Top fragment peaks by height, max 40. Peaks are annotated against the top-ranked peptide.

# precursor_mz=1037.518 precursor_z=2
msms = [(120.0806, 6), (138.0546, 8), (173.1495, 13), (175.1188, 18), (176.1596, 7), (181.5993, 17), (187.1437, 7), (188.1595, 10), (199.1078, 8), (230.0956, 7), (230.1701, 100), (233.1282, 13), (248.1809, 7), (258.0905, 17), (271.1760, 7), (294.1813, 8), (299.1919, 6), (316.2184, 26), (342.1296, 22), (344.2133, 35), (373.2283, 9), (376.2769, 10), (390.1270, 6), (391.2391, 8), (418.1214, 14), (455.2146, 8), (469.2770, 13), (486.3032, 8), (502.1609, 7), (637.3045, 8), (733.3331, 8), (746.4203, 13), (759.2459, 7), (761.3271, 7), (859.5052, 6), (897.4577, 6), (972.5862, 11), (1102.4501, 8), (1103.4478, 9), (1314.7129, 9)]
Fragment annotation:
175.1188  y1
230.1701  whole tag
271.1760  y2-NH3
316.2184  a1
342.1296  internal PED
344.2133  b1
418.1214  internal PC[+57.0215]C[+57.0215]
455.2146  internal PEDI
469.2770  y4-NH3
486.3032  y4
502.1609  internal C[+57.0215]PED
733.3331  a4
746.4203  y6
759.2459  internal PC[+57.0215]C[+57.0215]PED
761.3271  b4
859.5052  y7
972.5862  y8
1102.4501  b7
1103.4478  b7 iso1
Leading candidate: [+229.1629]-NPC[+57.0215]C[+57.0215]PEDILPYPTIR (99%)
Modifications: a TMT 6/10/11-plex tag on the N-terminus, carbamidomethylation on C3 and carbamidomethylation on C4; Elemental formula: C88[13C]4H145N22[15N]O27S2; Calculated mass: 2073.0226 Da; Matched intensity: 64%; Backbone bonds with an ion: 7 of 14; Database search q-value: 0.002; Order not shown by the fragments: P2-C4, P5-D7, P10-Y11, P12-I14

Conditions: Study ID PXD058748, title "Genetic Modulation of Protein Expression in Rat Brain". The sample derives from Rattus norvegicus. Recorded for this sample: material: whole brain. Peptides were generated by digestion with trypsin. The spectra come from Orbitrap Fusion, and fragmentation was by HCD.